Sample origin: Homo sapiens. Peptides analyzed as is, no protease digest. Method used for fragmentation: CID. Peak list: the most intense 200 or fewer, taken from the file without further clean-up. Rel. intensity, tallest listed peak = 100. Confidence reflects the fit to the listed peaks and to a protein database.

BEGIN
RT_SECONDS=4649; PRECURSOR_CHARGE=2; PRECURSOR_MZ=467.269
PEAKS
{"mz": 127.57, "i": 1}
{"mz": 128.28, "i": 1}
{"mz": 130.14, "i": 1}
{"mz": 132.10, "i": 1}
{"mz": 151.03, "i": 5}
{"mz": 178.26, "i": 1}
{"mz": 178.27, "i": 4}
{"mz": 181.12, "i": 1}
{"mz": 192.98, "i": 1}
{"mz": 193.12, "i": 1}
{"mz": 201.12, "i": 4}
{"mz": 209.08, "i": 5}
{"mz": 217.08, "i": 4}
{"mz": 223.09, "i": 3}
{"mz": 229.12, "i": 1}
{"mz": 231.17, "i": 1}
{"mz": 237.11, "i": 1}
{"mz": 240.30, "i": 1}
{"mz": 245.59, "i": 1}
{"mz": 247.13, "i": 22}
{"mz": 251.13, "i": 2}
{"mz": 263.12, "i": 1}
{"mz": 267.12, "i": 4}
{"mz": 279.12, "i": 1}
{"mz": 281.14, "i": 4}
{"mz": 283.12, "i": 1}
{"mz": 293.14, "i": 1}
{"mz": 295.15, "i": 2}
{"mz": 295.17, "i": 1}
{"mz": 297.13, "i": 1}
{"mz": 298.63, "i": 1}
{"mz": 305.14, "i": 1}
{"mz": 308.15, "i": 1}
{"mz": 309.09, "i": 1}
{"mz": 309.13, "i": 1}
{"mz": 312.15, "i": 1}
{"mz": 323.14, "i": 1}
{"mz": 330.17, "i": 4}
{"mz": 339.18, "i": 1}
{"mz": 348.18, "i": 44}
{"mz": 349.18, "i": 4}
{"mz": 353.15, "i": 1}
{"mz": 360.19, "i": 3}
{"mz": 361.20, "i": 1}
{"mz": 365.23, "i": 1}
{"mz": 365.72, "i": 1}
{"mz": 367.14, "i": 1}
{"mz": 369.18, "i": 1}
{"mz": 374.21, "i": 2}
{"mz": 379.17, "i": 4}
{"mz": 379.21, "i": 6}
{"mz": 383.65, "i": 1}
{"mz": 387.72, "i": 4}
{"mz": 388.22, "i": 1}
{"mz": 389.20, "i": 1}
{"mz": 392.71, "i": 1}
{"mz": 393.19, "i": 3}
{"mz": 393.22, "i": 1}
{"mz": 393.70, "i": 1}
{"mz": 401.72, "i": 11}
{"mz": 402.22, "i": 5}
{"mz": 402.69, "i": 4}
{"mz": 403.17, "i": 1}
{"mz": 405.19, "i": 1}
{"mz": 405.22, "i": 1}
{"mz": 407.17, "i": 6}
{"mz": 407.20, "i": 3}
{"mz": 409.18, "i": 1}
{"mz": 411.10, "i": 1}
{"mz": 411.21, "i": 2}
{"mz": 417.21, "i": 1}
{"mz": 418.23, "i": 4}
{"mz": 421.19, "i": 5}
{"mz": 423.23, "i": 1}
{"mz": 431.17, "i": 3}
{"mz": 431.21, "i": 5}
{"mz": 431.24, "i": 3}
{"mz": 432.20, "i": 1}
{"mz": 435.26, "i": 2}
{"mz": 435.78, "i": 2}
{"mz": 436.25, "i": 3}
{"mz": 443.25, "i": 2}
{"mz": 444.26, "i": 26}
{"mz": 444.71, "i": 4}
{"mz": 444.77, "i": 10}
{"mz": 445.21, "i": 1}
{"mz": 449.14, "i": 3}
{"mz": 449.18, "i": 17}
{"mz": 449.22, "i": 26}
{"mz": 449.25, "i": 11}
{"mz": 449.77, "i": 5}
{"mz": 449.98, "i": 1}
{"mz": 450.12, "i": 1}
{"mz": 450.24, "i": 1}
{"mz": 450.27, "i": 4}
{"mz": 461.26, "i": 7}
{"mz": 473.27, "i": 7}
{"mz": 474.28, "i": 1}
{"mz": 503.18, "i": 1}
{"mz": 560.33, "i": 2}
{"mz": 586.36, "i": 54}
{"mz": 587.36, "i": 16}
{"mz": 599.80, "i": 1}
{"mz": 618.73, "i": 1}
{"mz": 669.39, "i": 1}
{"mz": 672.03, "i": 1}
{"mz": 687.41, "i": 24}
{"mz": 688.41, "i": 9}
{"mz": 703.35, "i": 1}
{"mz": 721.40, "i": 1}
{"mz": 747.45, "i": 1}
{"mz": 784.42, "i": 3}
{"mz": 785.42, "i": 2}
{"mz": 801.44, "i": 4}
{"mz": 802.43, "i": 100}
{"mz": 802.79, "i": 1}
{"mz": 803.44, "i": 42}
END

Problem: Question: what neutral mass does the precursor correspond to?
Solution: Mass (neutral) 932.523 Da, computed as (m/z − 1.00728) × 2.

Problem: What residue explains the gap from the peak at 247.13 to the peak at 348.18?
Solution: The residue mass of threonine (T) is 101.05, which matches the gap of 101.05.

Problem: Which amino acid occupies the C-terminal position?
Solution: Leucine or isoleucine (L/I).

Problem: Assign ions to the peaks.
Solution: 132.10 y1 +I, 247.13 y2 +D, 348.18 y3 +T, 461.26 y4 +L, 560.33 y5 +V, 374.21 b3 +LPY, 473.27 b4 +V, 586.36 b5 +L, 687.41 b6 +T, 802.43 b7 +D, 229.12 y2-H2O, 330.17 y3-H2O, 443.25 y4-H2O, 669.39 b6-H2O, 784.42 b7-H2O, 217.08 int(TD), 360.19 int(PYV), 349.18 y3+i, 361.20 int(PYV)+i, 474.28 b4+i, 587.36 b5+i, 688.41 b6+i, 785.42 b7-H2O+i, 803.44 b7+i

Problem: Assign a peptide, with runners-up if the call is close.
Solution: LPYVLTDI
How sure: very strong

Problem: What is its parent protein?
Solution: Solute carrier family 12 member 7 (SLC12A7, Q9Y666), residues 409 to 416.

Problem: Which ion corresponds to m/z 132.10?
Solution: m/z 132.10 = y1; the last residue (I), charge 1+.

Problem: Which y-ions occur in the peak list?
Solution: y1, y2, y3, y4 and y5.